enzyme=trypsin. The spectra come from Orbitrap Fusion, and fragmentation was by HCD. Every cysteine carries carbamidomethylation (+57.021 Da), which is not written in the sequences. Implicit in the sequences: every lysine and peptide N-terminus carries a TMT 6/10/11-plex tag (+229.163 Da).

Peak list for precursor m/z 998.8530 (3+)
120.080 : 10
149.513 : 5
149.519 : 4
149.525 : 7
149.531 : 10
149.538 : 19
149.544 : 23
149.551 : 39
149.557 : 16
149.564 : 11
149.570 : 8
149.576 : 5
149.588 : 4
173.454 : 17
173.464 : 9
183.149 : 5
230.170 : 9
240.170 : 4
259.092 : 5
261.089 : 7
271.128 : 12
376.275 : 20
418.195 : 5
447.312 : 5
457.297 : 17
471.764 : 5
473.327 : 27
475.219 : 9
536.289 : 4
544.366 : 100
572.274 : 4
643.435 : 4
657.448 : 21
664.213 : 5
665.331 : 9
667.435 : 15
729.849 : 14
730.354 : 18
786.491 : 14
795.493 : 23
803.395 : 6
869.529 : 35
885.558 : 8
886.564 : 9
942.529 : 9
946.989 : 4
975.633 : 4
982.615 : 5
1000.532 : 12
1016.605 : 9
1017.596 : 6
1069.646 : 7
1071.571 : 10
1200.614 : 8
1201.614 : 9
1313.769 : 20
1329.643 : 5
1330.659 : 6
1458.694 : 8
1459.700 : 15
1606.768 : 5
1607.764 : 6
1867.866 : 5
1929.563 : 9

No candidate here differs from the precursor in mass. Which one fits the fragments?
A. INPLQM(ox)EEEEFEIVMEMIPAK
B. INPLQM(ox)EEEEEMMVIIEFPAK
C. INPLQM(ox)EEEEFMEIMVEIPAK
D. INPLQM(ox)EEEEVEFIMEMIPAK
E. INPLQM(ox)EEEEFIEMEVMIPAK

C
A count of matched b and y ions gives 12 for A, 11 for B, 15 for C, 12 for D and 13 for E.

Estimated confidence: 99%
Annotated peaks: imm(F) 120.080, intact tag 230.170, y1 376.275, y2 447.312, b2 457.297, y3 544.366, y4 657.448, b4 667.435, y5 786.491, b5 795.493, y6 885.558, b6 942.529, y7 1016.605, b7 1071.571, b8 1200.614, b8 iso1 1201.614, b9 1329.643, b10 1458.694